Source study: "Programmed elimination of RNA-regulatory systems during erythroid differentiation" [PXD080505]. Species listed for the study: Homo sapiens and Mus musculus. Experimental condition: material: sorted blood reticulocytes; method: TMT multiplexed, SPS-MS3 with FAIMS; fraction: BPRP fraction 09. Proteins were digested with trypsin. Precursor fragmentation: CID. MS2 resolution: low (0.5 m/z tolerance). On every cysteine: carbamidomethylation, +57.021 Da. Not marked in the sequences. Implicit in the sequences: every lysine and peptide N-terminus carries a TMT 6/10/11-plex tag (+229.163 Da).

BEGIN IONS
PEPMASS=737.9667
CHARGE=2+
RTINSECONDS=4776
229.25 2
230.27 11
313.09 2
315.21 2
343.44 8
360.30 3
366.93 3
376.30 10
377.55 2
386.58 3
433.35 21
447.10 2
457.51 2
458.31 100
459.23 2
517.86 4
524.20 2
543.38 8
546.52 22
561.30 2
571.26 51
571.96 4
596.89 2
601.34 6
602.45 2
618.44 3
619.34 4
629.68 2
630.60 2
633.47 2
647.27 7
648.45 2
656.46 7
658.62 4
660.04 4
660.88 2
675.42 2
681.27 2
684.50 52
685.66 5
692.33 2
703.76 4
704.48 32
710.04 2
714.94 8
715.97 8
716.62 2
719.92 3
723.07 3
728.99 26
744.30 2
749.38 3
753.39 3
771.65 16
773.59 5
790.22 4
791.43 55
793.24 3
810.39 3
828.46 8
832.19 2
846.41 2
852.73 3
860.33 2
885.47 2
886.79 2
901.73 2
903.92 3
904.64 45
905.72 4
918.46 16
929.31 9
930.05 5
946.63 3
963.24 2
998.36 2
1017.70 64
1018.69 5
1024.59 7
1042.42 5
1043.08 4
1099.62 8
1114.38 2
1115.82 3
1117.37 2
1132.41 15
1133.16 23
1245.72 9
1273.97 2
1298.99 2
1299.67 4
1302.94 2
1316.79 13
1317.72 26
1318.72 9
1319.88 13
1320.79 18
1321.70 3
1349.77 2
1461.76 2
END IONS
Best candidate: IDIISGTLGK
Certainty: 0.50
Also possible: LDIISGTLGK (0.50)
These differ only by I and L, which have the same mass.
Precursor neutral mass: 1473.919 Da
Ions assigned (top candidate):
376.30: y1 +K
433.35: y2 +G
546.52: y3 +L
647.27: y4 +T
704.48: y5 +G
791.43: y6 +S
904.64: y7 +I
1017.70: y8 +I
343.44: b1 +I
458.31: b2 +D
571.26: b3 +I
684.50: b4 +I
771.65: b5 +S
828.46: b6 +G
1099.62: b9 +TLG
773.59: y6-H2O
1115.82: y9-NH3
753.39: b5-H2O
810.39: b6-H2O
1024.59: b8-H2O
315.21: a1
543.38: a3
656.46: a4
728.99: prec-H2O++
459.23: b2 M+1
648.45: y4 M+1
685.66: b4 M+1
905.72: y7 M+1
1018.69: y8 M+1